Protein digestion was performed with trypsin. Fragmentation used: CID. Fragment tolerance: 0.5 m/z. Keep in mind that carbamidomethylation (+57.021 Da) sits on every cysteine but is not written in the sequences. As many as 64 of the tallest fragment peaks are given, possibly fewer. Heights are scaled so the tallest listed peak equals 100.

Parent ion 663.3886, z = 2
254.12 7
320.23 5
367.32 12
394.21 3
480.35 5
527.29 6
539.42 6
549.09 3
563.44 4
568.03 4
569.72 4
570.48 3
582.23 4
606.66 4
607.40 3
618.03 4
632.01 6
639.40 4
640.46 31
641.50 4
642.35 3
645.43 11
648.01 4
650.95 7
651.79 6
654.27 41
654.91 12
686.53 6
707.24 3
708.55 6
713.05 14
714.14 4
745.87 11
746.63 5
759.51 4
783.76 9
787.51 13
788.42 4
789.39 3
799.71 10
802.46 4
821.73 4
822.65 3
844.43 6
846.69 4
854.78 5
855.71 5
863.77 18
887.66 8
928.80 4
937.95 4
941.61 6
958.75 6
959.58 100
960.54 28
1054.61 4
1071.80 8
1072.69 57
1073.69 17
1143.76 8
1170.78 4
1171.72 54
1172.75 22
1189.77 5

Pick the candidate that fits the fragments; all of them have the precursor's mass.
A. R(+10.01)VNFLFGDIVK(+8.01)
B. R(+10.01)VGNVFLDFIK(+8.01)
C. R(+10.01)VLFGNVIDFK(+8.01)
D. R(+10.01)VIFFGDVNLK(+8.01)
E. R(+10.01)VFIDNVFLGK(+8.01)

The answer is A, R(+10.01)VNFLFGDIVK(+8.01). Matched fragment ions of the b and y series: 15 for A, 1 for B, 1 for C, 1 for D and 3 for E.

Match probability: 0.90
Runners-up: R(+10.01)VNFLFGDLVK(+8.01), 0.05
Annotated peaks for the leading candidate: 254.12 = y2, 367.32 = y3, 539.42 = y5, 686.53 = y6, 799.71 = y7, 527.29 = b4, 640.46 = b5, 787.51 = b6, 959.58 = b8, 1072.69 = b9, 1171.72 = b10, 941.61 = b8-18, 1054.61 = b9-18, 759.51 = a6, 1143.76 = a10, 654.27 = p-18^2, 641.50 = b5 isotope, 788.42 = b6 isotope, 960.54 = b8 isotope, 1073.69 = b9 isotope, 1172.75 = b10 isotope